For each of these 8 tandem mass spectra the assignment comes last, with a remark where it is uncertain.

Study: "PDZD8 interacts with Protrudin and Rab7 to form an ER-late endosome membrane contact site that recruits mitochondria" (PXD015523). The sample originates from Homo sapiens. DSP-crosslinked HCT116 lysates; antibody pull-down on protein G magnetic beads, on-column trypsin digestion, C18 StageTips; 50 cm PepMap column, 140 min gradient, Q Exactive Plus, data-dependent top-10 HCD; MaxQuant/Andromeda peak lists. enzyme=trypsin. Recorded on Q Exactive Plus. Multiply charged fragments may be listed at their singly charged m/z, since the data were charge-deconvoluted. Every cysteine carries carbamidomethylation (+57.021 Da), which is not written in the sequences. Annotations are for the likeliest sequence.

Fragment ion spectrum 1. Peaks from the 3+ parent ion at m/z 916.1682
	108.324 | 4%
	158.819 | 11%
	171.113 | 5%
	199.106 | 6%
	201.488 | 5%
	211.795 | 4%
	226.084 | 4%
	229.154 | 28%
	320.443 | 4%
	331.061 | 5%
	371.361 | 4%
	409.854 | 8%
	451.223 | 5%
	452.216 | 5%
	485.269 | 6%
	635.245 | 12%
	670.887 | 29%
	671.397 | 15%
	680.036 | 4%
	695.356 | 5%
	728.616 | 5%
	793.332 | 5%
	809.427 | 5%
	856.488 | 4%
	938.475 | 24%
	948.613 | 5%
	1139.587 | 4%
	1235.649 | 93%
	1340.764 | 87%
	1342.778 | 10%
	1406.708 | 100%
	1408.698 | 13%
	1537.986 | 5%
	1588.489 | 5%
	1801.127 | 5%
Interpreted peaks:
* 171.113 = int. VA
* 199.106 = b2-NH3
* 229.154 = y2-NH3
* 670.887 = y12(2+)
* 695.356 = b13-NH3(2+)
* 1340.764 = y12
* 1406.708 = b13
Candidate: KSESVALKDYIGDFLYLGSTLSLVK, uncertain
Precursor neutral mass: 2745.483 Da

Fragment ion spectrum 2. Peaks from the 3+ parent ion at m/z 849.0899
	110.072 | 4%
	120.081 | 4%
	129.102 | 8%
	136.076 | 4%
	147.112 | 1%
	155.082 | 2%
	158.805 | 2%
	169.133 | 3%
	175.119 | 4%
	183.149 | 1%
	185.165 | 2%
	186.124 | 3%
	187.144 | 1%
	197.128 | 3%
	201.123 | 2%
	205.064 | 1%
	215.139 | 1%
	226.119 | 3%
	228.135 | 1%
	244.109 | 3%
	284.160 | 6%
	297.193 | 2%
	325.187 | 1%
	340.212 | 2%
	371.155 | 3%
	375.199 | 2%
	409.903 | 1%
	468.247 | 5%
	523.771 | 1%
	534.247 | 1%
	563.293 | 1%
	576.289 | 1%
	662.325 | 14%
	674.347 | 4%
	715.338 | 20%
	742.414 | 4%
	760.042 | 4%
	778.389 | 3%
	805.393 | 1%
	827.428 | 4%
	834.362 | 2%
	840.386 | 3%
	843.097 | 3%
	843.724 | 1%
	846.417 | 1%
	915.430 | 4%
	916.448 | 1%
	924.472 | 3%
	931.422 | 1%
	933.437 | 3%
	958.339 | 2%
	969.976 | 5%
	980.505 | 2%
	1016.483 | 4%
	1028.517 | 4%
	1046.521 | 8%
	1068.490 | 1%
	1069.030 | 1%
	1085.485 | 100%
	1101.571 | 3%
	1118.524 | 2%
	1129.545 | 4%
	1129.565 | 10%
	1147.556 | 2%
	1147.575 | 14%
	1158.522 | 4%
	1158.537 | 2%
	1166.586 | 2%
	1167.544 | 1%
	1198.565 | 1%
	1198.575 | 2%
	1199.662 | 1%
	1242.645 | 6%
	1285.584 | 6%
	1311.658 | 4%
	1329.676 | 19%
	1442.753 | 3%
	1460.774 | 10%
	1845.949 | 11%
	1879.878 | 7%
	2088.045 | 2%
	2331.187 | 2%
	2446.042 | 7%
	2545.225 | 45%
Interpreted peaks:
* 136.076 = imm. Y
* 155.082 = int. PG
* 175.119 = y1
* 187.144 = int. IT-CO
* 197.128 = int. IT-H2O
* 201.123 = int. SI
* 215.139 = int. IT
* 226.119 = int. PQ
* 228.135 = int. VGA
* 325.187 = int. VGAP
* 371.155 = int. PGTD
* 375.199 = y3
* 523.771 = b10(2+)
* 534.247 = y10-H2O(2+)
* 662.325 = b6
* 674.347 = b13(2+)
* 715.338 = y6
* 843.097 = p-H2O(3+)
* 846.417 = b8
* 915.430 = b9-H2O
* 931.422 = y8
* 933.437 = b9
* 1028.517 = b20(2+)
* 1046.521 = b10
* 1085.485 = y10
* 1129.565 = b11-H2O
* 1147.575 = b11
* 1198.575 = y11
* 1242.645 = b12-H2O
* 1285.584 = y12
* 1329.676 = b13-H2O
* 1442.753 = b14-H2O
* 1460.774 = b14
Candidate: RYDVGAPSSITISLPGTDPQDAER, secure
Mods: none | Error: +0.9 ppm | Intensity explained: 58% | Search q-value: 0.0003 | Precursor neutral mass: 2544.248 Da | Residues whose order the peaks leave open: R1-A6, P7-S8, P15-G16, T17-D18, P19-Q20, A22-E23

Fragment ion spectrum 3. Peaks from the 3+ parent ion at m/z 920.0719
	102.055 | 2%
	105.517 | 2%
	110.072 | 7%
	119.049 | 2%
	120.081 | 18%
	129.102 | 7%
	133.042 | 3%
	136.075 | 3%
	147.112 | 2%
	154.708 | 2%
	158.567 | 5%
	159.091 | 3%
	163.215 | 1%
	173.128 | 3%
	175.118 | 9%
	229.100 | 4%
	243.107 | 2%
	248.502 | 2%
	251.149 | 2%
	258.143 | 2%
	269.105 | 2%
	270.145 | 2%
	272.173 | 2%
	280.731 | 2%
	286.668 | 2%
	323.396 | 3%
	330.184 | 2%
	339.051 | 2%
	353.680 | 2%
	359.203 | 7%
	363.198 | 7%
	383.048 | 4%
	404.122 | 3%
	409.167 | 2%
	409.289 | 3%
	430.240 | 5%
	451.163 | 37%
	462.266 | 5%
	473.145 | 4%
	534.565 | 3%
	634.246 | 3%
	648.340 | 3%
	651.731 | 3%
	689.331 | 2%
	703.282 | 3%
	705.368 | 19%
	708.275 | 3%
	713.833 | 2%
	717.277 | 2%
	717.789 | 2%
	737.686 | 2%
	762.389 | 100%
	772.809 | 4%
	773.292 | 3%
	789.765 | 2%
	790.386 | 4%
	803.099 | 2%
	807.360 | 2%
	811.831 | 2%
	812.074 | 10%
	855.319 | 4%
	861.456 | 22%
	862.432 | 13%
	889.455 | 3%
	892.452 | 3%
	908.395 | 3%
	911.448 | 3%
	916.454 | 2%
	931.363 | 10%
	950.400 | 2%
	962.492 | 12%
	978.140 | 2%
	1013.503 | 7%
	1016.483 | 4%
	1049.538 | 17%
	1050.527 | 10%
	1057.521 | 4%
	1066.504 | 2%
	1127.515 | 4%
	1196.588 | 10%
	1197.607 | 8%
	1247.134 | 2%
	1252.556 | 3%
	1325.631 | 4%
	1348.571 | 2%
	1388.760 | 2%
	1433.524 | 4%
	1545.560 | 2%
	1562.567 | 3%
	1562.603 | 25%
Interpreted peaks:
* 102.055 = a1
* 110.072 = imm. H
* 120.081 = imm. F
* 133.042 = imm. C(cam)
* 136.075 = imm. Y
* 159.091 = imm. W
* 175.118 = y1
* 258.143 = int. TVG
* 363.198 = y3
* 462.266 = y4
* 648.340 = y5
* 651.731 = b12-H2O(2+)
* 705.368 = y6
* 708.275 = b13-H2O(2+)
* 717.277 = b13(2+)
* 762.389 = y7
* 772.809 = b14-H2O(2+)
* 861.456 = y8
* 962.492 = y9
* 1049.538 = y10
* 1196.588 = y11
* 1325.631 = y12
* 1562.603 = b14
Candidate: ESGYCTGHEPDSLEFSTVGGWVSTR, probable
Mods: only the fixed ones | Error: -1.4 ppm | Intensity explained: 52% | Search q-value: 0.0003 | Precursor neutral mass: 2757.194 Da | Residues whose order the peaks leave open: E1-L13, S23-T24

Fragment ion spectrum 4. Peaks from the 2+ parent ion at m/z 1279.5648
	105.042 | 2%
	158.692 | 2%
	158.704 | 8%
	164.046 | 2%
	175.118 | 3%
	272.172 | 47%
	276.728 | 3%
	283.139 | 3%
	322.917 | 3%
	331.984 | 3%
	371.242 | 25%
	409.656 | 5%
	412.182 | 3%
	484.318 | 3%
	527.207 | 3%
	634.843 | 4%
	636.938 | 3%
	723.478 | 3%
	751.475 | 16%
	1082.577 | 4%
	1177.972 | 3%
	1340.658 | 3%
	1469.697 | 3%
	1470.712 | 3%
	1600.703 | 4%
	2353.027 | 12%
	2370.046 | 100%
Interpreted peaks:
* 175.118 = y1
* 272.172 = y2
* 283.139 = int. PNA
* 371.242 = y3
* 412.182 = int. PNAE
* 484.318 = y4
* 527.207 = int. PNAED
* 751.475 = y7
* 1082.577 = y10
* 1340.658 = y12
* 1469.697 = y13
* 1470.712 = y13 isotope
* 2353.027 = y21-NH3
* 2370.046 = y21
Candidate: STPNAEDNEMEEETDDGPLLVPR, probable
Mods: none | Error: +1.0 ppm | Intensity explained: 84% | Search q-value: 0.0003 | Precursor neutral mass: 2557.115 Da | Residues whose order the peaks leave open: S1-T2, P3-M10, T14-D16, G17-L19

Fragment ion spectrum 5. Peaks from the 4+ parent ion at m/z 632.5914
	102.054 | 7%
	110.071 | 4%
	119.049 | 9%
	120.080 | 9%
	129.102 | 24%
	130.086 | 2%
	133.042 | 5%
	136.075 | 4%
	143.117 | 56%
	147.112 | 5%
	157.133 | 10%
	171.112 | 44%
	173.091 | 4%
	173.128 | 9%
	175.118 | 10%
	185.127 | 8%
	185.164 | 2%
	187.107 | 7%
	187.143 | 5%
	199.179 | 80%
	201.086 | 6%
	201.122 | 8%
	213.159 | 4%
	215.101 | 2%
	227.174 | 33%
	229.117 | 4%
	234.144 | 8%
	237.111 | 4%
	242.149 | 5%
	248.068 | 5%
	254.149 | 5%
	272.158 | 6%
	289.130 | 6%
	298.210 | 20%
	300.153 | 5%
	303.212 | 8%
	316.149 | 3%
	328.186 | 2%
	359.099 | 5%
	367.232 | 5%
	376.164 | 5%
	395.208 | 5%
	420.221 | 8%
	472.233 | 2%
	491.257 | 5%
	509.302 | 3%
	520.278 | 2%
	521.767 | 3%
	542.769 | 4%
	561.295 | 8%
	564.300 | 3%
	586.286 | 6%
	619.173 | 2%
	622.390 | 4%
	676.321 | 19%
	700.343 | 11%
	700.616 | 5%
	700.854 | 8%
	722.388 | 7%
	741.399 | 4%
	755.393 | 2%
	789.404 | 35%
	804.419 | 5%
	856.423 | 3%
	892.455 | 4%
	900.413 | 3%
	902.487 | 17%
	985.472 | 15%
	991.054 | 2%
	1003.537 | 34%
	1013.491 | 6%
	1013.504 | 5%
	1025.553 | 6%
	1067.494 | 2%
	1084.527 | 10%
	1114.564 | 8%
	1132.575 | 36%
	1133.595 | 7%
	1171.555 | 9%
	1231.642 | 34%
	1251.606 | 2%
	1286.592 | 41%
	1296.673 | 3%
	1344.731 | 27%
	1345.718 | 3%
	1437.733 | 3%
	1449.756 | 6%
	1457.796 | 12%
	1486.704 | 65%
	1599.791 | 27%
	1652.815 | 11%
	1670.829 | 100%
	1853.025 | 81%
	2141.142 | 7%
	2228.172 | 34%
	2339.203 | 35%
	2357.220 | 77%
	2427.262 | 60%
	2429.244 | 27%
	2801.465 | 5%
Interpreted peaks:
* 102.054 = imm. E
* 133.042 = imm. C(cam)
* 143.117 = a2
* 171.112 = b2
* 173.091 = int. AE-CO
* 175.118 = y1
* 185.164 = int. LV-CO
* 199.179 = int. LL-CO
* 201.086 = int. AE
* 201.122 = int. VE-CO
* 213.159 = int. LV
* 227.174 = int. LL
* 229.117 = int. VE
* 242.149 = int. AGL
* 248.068 = int. SC
* 272.158 = a3
* 289.130 = int. CK
* 300.153 = b3
* 303.212 = y2
* 376.164 = int. SCK
* 395.208 = y6(2+)
* 509.302 = int. PGAGLL
* 561.295 = y4
* 676.321 = y5
* 789.404 = y6
* 804.419 = b16-H2O(2+)
* 900.413 = b9
* 902.487 = y7
* 991.054 = y18(2+)
* 1003.537 = y8
* 1114.564 = y9-H2O
* 1132.575 = y9
* 1231.642 = y10
* 1344.731 = y11
* 1853.025 = y17
* 2141.142 = y19
* 2228.172 = y20
* 2339.203 = y21-H2O
* 2357.220 = y21
Candidate: VAESCKPGAGLLLVETLLDEEKR, secure
Mods: only the fixed ones | Error: +0.1 ppm | Intensity explained: 54% | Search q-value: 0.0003 | Precursor neutral mass: 2526.336 Da | Residues whose order the peaks leave open: V1-A2, P7-A9, G10-L12

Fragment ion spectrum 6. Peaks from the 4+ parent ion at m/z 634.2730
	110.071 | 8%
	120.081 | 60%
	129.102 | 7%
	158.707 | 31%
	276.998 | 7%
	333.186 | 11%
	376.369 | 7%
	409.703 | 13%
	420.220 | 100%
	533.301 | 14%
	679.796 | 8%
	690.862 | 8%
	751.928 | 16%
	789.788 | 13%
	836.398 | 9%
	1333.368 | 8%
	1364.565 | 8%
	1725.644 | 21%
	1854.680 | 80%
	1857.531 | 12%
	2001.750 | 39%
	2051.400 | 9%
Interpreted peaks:
* 110.071 = imm. H
* 120.081 = imm. F
* 333.186 = y3
* 420.220 = y4
* 533.301 = y5
* 789.788 = b12(2+)
* 1725.644 = b13
* 1854.680 = b14
* 2001.750 = b15
Candidate: RMDYYDSEHHEDFEFISGTR, probable
Mods: none | Error: +1.0 ppm | Intensity explained: 71% | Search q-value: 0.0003 | Precursor neutral mass: 2533.063 Da | Residues whose order the peaks leave open: R1-D12, G18-R20

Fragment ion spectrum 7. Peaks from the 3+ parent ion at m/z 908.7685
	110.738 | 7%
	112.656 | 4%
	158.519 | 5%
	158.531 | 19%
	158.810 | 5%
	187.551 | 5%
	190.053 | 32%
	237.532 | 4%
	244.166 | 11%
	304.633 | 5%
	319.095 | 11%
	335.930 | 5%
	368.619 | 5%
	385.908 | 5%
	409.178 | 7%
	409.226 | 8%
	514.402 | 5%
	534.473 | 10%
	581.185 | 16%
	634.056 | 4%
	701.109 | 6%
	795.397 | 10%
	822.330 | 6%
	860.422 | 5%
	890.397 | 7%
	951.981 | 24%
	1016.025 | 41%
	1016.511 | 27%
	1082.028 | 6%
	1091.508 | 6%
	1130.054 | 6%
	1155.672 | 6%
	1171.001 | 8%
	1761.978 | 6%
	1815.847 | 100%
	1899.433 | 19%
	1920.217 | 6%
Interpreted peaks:
* 190.053 = b1
* 244.166 = y2
* 319.095 = b2
* 581.185 = b4
* 795.397 = y17(2+)
* 822.330 = b7
* 951.981 = y20(2+)
* 1016.025 = y22(2+)
* 1130.054 = y24(2+)
Candidate: (ac)-M(ox)EFDLGAALEPTSQKPGVGAGHGGDPK, probable
Mods: acetylation on the N-terminus and oxidation on M1 | Error: -0.9 ppm | Intensity explained: 34% | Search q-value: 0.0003 | Precursor neutral mass: 2723.284 Da | Residues whose order the peaks leave open: G6-A7, A8-E10, P11-D25, P26-K27

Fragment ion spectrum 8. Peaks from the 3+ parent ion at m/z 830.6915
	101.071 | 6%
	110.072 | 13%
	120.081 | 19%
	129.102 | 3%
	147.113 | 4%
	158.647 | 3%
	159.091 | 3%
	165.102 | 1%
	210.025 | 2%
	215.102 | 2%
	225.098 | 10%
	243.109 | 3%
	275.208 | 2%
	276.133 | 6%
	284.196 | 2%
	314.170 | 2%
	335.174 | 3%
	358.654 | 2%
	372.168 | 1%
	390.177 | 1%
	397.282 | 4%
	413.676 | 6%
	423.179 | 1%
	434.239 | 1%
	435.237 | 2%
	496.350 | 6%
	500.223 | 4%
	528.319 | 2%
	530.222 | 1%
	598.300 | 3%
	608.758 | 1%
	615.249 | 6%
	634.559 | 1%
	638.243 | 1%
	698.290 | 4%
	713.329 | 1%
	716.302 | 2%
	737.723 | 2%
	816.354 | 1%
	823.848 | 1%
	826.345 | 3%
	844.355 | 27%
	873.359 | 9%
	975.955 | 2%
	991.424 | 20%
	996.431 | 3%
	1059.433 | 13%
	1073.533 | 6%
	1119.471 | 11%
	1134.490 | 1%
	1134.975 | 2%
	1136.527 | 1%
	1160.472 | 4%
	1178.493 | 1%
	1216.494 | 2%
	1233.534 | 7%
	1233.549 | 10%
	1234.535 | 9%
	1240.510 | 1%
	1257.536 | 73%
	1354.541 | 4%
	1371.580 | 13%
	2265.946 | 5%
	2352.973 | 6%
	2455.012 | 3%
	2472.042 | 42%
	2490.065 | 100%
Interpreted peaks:
* 101.071 = imm. Q
* 110.072 = imm. H
* 120.081 = imm. F
* 129.102 = y1-H2O
* 147.113 = y1
* 159.091 = imm. W
* 225.098 = b2
* 243.109 = int. QN
* 275.208 = y2
* 276.133 = int. FQ
* 358.654 = b6(2+)
* 372.168 = b3
* 390.177 = int. FQN
* 413.676 = b7-H2O(2+)
* 435.237 = y3
* 500.223 = b4
* 530.222 = y7(2+)
* 598.300 = y4
* 608.758 = b10-NH3(2+)
* 615.249 = b5
* 698.290 = b6-H2O
* 713.329 = y5
* 716.302 = b6
* 823.848 = y12(2+)
* 826.345 = b7-H2O
* 844.355 = b7
* 873.359 = y6
* 991.424 = b8
* 1059.433 = y7
* 1119.471 = b9
* 1160.472 = y8
* 1216.494 = b10-NH3
* 1233.534 = b10
* 1234.535 = b10 isotope
* 1240.510 = y9-NH3
* 1257.536 = y9
* 1354.541 = y10-NH3
* 1371.580 = y10
* 2265.946 = y17
* 2352.973 = y18
* 2490.065 = p
Candidate: HSFQDTQFQNPTWCDYCKK, secure
Mods: only the fixed ones | Error: -0.1 ppm | Intensity explained: 80% | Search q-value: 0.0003 | Precursor neutral mass: 2489.053 Da | Residues whose order the peaks leave open: none